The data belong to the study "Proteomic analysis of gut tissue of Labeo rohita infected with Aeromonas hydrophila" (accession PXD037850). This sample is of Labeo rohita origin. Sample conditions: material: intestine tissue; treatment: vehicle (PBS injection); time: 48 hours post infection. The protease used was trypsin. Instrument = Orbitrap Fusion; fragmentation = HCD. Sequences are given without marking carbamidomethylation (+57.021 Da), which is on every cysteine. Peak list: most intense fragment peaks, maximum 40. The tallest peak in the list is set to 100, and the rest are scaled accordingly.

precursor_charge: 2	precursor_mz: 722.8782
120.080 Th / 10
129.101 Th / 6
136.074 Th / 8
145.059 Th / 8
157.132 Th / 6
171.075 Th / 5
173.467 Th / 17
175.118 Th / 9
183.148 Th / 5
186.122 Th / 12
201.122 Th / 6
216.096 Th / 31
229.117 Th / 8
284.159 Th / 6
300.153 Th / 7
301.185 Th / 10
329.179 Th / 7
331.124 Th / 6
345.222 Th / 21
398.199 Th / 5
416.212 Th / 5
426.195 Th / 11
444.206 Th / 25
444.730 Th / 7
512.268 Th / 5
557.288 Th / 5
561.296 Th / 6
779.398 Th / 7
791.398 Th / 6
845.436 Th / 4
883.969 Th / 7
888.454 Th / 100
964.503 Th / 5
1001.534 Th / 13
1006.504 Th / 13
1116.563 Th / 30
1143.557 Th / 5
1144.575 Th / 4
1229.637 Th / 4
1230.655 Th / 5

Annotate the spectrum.
m/z 175.118: y1
m/z 345.222: y3
m/z 561.296: y5
m/z 791.398: y7
m/z 888.454: y8
m/z 444.730: y8++
m/z 1001.534: y9
m/z 1116.563: y10
m/z 1229.637: y11
m/z 145.059: b2
m/z 216.096: b3
m/z 329.179: b4
m/z 444.206: b5
m/z 557.288: b6
m/z 426.195: b5-H2O
m/z 301.185: a4
m/z 416.212: a5
m/z 201.122: int VT
m/z 229.117: int ID
m/z 300.153: int AID

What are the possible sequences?
SGAIDLPMVTDGIR
Probability: 99%

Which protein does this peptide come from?
Caldesmon (H4Q32_021866, A0ABQ8MRS7), residues 505 to 518; number of other genes with the same peptide: 1.

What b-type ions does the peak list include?
b2, b3, b4, b5 and b6.

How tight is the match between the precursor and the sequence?
The computed m/z is 722.8769; the error is therefore +1.9 ppm.